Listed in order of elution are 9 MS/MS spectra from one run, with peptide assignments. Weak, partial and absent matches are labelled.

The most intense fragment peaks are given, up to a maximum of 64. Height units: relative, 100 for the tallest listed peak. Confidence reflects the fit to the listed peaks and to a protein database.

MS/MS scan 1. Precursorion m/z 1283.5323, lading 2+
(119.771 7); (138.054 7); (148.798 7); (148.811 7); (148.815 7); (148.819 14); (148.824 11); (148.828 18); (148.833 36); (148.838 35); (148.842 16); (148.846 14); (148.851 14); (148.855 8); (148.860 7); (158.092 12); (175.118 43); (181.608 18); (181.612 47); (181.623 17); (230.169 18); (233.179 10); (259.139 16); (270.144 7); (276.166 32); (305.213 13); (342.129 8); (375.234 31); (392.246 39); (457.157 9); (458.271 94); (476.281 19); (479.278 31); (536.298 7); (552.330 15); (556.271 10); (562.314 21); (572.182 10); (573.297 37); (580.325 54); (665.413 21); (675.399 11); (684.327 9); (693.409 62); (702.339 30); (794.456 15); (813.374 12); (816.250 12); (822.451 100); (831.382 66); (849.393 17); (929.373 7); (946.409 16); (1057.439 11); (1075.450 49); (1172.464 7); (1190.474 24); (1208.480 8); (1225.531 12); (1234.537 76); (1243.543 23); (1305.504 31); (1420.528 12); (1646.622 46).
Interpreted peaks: 175.12 (y1), 276.17 (y2), 375.23 (y3), 392.25 (b1), 479.28 (b2), 580.33 (b3), 693.41 (b4), 822.45 (b5), 158.09 (y1-NH3), 259.14 (y2-NH3), 458.27 (y4-H3PO4), 573.30 (y5-H3PO4), 702.34 (y6-H3PO4), 831.38 (y7-H3PO4), 946.41 (y8-H3PO4), 1075.45 (y9-H3PO4), 1190.47 (y10-H3PO4), 1305.50 (y11-H3PO4), 1420.53 (y12-H3PO4), 1646.62 (y14-H3PO4), 562.31 (b3-H2O), 675.40 (b4-H2O), 552.33 (a3), 665.41 (a4), 794.46 (a5), 1234.54 (p-H3PO4++), 342.13 (int(PED)), 457.16 (int(PEDD)), 572.18 (int(PEDDD)), 305.21 (cleaved tag)
Putative IDs:
* [+304.2071]-SSTLEPEDDDEDEEDT[+79.9663]VTR | firm, 99%
PTMs: a TMTpro tag on the N-terminus and phosphorylation on T16
Formula: C93[13C]7H158N23[15N]2O51P
Intensity explained: 68%
Observed mass: 2565.050 Da

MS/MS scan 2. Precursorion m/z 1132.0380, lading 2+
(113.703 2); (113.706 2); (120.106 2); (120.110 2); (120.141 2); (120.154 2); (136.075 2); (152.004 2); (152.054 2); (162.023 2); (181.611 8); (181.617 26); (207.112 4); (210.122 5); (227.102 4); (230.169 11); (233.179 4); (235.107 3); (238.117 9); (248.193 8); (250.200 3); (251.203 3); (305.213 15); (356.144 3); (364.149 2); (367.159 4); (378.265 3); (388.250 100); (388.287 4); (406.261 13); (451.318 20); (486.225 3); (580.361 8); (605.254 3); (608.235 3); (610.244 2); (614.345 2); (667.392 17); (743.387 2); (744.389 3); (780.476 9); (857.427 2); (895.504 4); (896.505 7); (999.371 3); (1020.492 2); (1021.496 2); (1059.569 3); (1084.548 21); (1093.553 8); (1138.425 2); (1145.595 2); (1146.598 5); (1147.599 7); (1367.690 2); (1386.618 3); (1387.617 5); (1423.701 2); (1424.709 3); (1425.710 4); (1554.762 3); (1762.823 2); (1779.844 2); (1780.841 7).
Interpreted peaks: 451.32 (y1), 580.36 (y2), 667.39 (y3), 780.48 (y4), 895.50 (y5), 1145.60 (y7), 486.23 (b1), 614.35 (b3-H3PO4), 743.39 (b4-H3PO4), 857.43 (b6-H3PO4), 1020.49 (b7-H3PO4), 136.08 (Y immonium), 305.21 (cleaved tag), 1021.50 (b7-H3PO4 M+1)
Putative IDs:
* [+304.2071]-T[+79.9663]PEEGGYSYDISEK[+304.2071] | firm, 99%
PTMs: a TMTpro tag on the N-terminus, phosphorylation on T1 and a TMTpro tag on K14
Formula: C84[13C]14H150N17[15N]4O37P
Intensity explained: 21%
Observed mass: 2262.061 Da

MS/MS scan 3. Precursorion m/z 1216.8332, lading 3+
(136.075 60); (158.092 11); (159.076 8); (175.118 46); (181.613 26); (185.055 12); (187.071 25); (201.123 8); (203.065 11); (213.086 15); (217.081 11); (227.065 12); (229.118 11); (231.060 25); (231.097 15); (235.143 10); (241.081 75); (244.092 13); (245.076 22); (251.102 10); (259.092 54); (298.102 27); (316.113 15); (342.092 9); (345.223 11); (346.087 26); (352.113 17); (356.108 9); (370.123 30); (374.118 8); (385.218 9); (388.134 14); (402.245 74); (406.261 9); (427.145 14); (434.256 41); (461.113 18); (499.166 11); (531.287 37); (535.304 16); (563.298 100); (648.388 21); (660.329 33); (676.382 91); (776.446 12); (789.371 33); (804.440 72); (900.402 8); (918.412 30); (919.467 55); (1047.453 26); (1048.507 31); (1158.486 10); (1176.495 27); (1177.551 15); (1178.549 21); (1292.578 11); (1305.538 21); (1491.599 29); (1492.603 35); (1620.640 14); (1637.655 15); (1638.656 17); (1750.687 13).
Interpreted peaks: 175.12 (y1), 345.22 (y3), 402.25 (y4), 531.29 (y5), 660.33 (y6), 789.37 (y7), 918.41 (y8), 1047.45 (y9), 1176.50 (y10), 1305.54 (y11), 1491.60 (y13), 1620.64 (y14), 434.26 (b1), 563.30 (b2), 676.38 (b3), 804.44 (b4), 919.47 (b5), 1048.51 (b6), 1177.55 (b7), 1292.58 (b8), 1637.66 (b11), 158.09 (y1-NH3), 385.22 (y4-NH3), 900.40 (y8-H2O), 1158.49 (y10-H2O), 406.26 (a1), 535.30 (a2), 648.39 (a3), 776.45 (a4), 159.08 (int(EG-CO)), 187.07 (int(EG)), 201.12 (int(VE-CO)), 203.07 (int(DD-CO)), 217.08 (int(DE-CO)), 227.07 (int(DE-H2O)), 229.12 (int(VE)), 231.06 (int(DD)), 231.10 (int(EE-CO)), 241.08 (int(EE-H2O)), 244.09 (int(QD)), 245.08 (int(DE)), 259.09 (int(EE)), 298.10 (int(EEG-H2O)), 316.11 (int(EEG)), 346.09 (int(DDD)), 356.11 (int(DEE-H2O)), 370.12 (int(EEE-H2O)), 374.12 (int(DEE)), 388.13 (int(EEE)), 461.11 (int(DDDD)), 136.08 (Y immonium), 1178.55 (b7 M+1), 1492.60 (y13 M+1), 1638.66 (b11 M+1)
Putative IDs:
* [+304.2071]-EEIQDEEDDDDYVEEGEEEEEEEEGGLR | firm, 99%
PTMs: a TMTpro tag on the N-terminus
Formula: C141[13C]7H219N33[15N]2O72
Intensity explained: 91%
Observed mass: 3647.478 Da

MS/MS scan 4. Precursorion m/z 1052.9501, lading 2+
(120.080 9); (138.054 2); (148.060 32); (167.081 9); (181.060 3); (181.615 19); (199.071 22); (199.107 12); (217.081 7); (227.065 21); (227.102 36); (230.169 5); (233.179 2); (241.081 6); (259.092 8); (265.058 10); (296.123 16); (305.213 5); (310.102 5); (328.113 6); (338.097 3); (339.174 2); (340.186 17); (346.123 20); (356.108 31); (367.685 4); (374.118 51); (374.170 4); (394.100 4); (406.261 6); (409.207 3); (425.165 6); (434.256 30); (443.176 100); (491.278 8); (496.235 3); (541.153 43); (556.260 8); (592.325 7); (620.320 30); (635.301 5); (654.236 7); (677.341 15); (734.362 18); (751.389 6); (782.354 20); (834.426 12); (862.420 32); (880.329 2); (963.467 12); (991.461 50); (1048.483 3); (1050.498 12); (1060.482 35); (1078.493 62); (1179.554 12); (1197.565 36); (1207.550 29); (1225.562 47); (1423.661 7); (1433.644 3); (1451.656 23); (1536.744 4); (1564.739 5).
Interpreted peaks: 148.06 (y1), 541.15 (y4), 654.24 (y5), 880.33 (y7), 434.26 (b1), 491.28 (b2), 620.32 (b3), 677.34 (b4), 734.36 (b5), 862.42 (b6), 991.46 (b7), 1078.49 (b8), 1225.56 (b9), 1451.66 (b11), 1564.74 (b12), 259.09 (y2-H2O), 346.12 (y3-H3PO4), 443.18 (y4-H3PO4), 556.26 (y5-H3PO4), 782.35 (y7-H3PO4), 1060.48 (b8-H2O), 1207.55 (b9-H2O), 1433.64 (b11-H2O), 406.26 (a1), 592.33 (a3), 834.43 (a6), 963.47 (a7), 1050.50 (a8), 1197.57 (a9), 1423.66 (a11), 1536.74 (a12), 199.07 (int(ES-H2O)), 199.11 (int(PE-CO)), 217.08 (int(ES)), 227.10 (int(PE)), 265.06 (int(PS[+79.9663])), 340.19 (int(PEL)), 374.17 (int(FPE)), 394.10 (int(PS[+79.9663]E)), 120.08 (F immonium), 305.21 (cleaved tag)
Putative IDs:
* [+304.2071]-EGEGGQESFPELPS[+79.9663]EE | firm, 99%
PTMs: a TMTpro tag on the N-terminus and phosphorylation on S14
Formula: C80[13C]7H131N18[15N]2O38P
Intensity explained: 79%
Observed mass: 2103.886 Da

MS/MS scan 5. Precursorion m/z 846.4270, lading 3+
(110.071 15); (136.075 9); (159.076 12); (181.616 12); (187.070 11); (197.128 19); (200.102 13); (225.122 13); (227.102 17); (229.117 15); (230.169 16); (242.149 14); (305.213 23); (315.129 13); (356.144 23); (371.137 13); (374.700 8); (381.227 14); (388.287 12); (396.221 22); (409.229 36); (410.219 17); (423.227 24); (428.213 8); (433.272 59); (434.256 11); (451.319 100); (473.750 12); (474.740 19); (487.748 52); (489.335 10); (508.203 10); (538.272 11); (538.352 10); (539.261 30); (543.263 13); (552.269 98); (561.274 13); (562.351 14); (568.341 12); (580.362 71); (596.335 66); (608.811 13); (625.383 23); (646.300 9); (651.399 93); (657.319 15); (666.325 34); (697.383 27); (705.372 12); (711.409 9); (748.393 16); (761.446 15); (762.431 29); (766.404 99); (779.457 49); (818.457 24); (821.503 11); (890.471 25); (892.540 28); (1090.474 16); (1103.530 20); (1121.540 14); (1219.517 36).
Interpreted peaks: 451.32 (y1), 538.35 (y2), 625.38 (y3), 821.50 (y5), 434.26 (b1), 705.37 (b4), 818.46 (b5), 305.21 (cleaved tag)
Putative IDs:
* [+304.2071]-EVDGLLTSEPM[+15.9949]GS[+79.9663]PVSSK[+304.2071] | speculative, 35%
* [+304.2071]-EVDGLLT[+79.9663]SEPM[+15.9949]GSPVSSK[+304.2071] | speculative, 30%
* [+304.2071]-EVDGLLTS[+79.9663]EPM[+15.9949]GSPVSSK[+304.2071] | speculative, 25%
The fragments leave the site open.
Observed mass: 2536.259 Da

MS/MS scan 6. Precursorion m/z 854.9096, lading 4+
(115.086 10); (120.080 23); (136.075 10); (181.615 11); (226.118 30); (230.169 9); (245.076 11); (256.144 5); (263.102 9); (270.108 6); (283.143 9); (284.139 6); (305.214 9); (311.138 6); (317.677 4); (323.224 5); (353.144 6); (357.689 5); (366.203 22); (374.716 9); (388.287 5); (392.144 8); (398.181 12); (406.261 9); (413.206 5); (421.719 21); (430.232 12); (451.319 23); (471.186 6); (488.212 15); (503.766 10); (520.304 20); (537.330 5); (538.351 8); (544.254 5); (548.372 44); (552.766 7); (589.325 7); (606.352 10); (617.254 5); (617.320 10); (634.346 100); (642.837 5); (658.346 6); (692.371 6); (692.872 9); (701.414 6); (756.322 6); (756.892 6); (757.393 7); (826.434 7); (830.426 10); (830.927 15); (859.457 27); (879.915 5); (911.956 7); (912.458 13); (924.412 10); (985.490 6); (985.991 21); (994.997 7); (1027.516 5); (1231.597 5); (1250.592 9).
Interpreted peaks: 451.32 (y1), 538.35 (y2), 701.41 (y3), 406.26 (b1), 520.30 (b2), 634.35 (b3), 859.46 (b5), 1250.59 (b8), 1027.52 (y6-H3PO4), 642.84 (y8-H3PO4++), 692.37 (y9-H3PO4++), 756.89 (y10-H3PO4++), 911.96 (y12-H3PO4++), 985.49 (y13-H3PO4++), 617.32 (b3-NH3), 606.35 (a3), 392.14 (int(FDE)), 488.21 (int(PQFD)), 617.25 (int(PQFDE)), 120.08 (F immonium), 136.08 (Y immonium), 305.21 (cleaved tag), 692.87 (y9-H3PO4++ M+1), 757.39 (y10-H3PO4++ M+1), 912.46 (y12-H3PO4++ M+1)
Putative IDs:
* [+304.2071]-TNNPQFDEVFYFEVTRPC[+57.0215]S[+79.9663]YSK[+304.2071] | good, 85%
* [+304.2071]-TNNPQFDEVFYFEVT[+79.9663]RPC[+57.0215]SYSK[+304.2071] | speculative, 10%
The fragments leave the site open.
PTMs: a TMTpro tag on the N-terminus, carbamidomethylation on C18, phosphorylation on S19 and a TMTpro tag on K22
Formula: C139[13C]14H225N32[15N]4O48PS
Intensity explained: 48%
Observed mass: 3415.609 Da

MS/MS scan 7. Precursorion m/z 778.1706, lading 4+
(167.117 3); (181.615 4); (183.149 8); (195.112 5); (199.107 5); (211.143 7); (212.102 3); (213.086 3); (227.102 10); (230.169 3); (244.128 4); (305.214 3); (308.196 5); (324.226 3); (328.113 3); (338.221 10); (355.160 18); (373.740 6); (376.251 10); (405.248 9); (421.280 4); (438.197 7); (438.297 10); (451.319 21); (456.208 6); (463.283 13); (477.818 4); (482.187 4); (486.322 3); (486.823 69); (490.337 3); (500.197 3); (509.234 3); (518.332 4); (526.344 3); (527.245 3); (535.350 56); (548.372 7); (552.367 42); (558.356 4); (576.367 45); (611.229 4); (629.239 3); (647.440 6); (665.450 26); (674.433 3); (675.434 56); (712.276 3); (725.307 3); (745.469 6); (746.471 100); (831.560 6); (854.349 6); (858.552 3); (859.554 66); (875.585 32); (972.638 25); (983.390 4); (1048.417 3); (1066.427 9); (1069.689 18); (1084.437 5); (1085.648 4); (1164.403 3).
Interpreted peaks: 451.32 (y1), 552.37 (y2), 665.45 (y3), 875.59 (y5), 438.30 (y5++), 972.64 (y6), 486.82 (y6++), 1069.69 (y7), 535.35 (y7++), 376.25 (b1), 463.28 (b2), 576.37 (b3), 675.43 (b4), 746.47 (b5), 859.55 (b6), 1085.65 (b8), 647.44 (y3-H2O), 324.23 (y3-H2O++), 858.55 (y5-NH3), 477.82 (y6-H2O++), 526.34 (y7-H2O++), 558.36 (b3-H2O), 548.37 (a3), 831.56 (a6), 167.12 (int(PP-CO)), 183.15 (int(LP-CO)), 195.11 (int(PP)), 199.11 (int(TP)), 211.14 (int(LP)), 227.10 (int(PE)), 308.20 (int(PPL)), 355.16 (int(PEQ)), 405.25 (int(PPPL)), 421.28 (int(PPLL)), 456.21 (int(PEQT)), 518.33 (int(PPPLL)), 527.25 (int(PEQTA)), 305.21 (cleaved tag)
Putative IDs:
* [+304.2071]-ASLVALPEQTAS[+79.9663]EEETPPPLLTK[+304.2071] | speculative, 35%
* [+304.2071]-ASLVALPEQTASEEET[+79.9663]PPPLLTK[+304.2071] | speculative, 35%
* [+304.2071]-ASLVALPEQT[+79.9663]ASEEETPPPLLTK[+304.2071] | speculative, 25%
The fragments leave the site open.
Observed mass: 3108.653 Da

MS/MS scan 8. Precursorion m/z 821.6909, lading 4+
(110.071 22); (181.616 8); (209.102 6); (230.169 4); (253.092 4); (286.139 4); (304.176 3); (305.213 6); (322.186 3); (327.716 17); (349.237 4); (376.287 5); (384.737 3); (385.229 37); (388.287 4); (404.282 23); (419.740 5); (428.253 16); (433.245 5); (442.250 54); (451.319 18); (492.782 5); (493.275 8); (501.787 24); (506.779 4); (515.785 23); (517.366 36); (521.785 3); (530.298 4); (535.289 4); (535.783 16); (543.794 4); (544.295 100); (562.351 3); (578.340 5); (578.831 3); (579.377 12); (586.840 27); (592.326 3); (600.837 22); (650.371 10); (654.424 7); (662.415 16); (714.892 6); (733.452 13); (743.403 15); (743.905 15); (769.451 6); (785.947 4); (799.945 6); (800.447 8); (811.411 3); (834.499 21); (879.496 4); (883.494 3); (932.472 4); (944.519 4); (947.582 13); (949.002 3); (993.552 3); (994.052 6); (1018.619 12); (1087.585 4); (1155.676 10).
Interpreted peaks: 451.32 (y1), 579.38 (y2), 932.47 (y5), 404.28 (b1), 517.37 (b2), 654.42 (b3), 327.72 (b3++), 769.45 (b4), 385.23 (b4++), 883.49 (b5), 442.25 (b5++), 515.79 (b6++), 1087.59 (b7), 544.30 (b7++), 600.84 (b8++), 650.37 (b9++), 714.89 (b10++), 743.40 (b11++), 799.95 (b12++), 562.35 (y2-NH3), 662.42 (y3-H3PO4), 733.45 (y4-H3PO4), 834.50 (y5-H3PO4), 947.58 (y6-H3PO4), 1018.62 (y7-H3PO4), 1155.68 (y8-H3PO4), 578.34 (y8-H3PO4++), 879.50 (y14-H3PO4++), 993.55 (y16-H3PO4++), 433.25 (b5-H2O++), 506.78 (b6-H2O++), 535.29 (b7-H2O++), 535.78 (b7-NH3++), 592.33 (b8-NH3++), 376.29 (a1), 209.10 (int(HA)), 253.09 (int(HD)), 286.14 (int(VEG)), 322.19 (int(HAI)), 110.07 (H immonium), 305.21 (cleaved tag), 743.91 (b11++ M+1), 800.45 (b12++ M+1), 994.05 (y16-H3PO4++ M+1)
Putative IDs:
* [+304.2071]-VIHDNFGIVEGLMTTVHAITAT[+79.9663]QK[+304.2071] | firm, 99%
PTMs: a TMTpro tag on the N-terminus, phosphorylation on T22 and a TMTpro tag on K24
Formula: C131[13C]14H238N33[15N]4O44PS
Intensity explained: 82%
Observed mass: 3282.734 Da

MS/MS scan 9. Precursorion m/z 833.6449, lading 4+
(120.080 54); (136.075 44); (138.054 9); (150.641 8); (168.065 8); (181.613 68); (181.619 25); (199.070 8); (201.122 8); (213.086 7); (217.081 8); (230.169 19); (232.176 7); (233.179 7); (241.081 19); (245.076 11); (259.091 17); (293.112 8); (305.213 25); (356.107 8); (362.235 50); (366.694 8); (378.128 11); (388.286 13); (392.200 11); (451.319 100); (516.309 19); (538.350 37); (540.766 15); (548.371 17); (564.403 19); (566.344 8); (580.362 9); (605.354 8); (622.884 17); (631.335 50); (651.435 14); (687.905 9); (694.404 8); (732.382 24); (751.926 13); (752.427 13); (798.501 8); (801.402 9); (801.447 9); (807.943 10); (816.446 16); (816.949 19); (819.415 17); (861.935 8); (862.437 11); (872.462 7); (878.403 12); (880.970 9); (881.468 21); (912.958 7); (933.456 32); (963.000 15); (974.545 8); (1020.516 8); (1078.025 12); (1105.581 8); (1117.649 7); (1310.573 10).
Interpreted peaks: 451.32 (y1), 580.36 (y2), 694.40 (y3), 362.24 (b1), 516.31 (b3), 631.34 (b4), 732.38 (b5), 819.42 (b6), 933.46 (b7), 1310.57 (b10), 566.34 (y7-H3PO4++), 622.88 (y8-H3PO4++), 751.93 (y10-H3PO4++), 816.45 (y11-H3PO4++), 880.97 (y12-H3PO4++), 801.40 (b6-H2O), 199.07 (int(DT-H2O)), 217.08 (int(DT)), 241.08 (int(EE-H2O)), 259.09 (int(EE)), 293.11 (int(YE)), 378.13 (int(FDD)), 120.08 (F immonium), 136.08 (Y immonium), 305.21 (cleaved tag), 752.43 (y10-H3PO4++ M+1), 816.95 (y11-H3PO4++ M+1)
Putative IDs:
* [+304.2071]-GPGDTSNFDDYEEEEIRVS[+79.9663]INEK[+304.2071] | firm, 99%
PTMs: a TMTpro tag on the N-terminus, phosphorylation on S19 and a TMTpro tag on K23
Formula: C127[13C]14H218N31[15N]4O55P
Intensity explained: 56%
Observed mass: 3330.550 Da

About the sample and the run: The sample derives from Homo sapiens. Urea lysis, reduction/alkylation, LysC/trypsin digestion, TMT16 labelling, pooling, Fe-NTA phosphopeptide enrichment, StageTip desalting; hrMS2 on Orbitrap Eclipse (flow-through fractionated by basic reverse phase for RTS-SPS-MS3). Protein cleavage by trypsin. Data were collected with HCD fragmentation on Orbitrap Eclipse.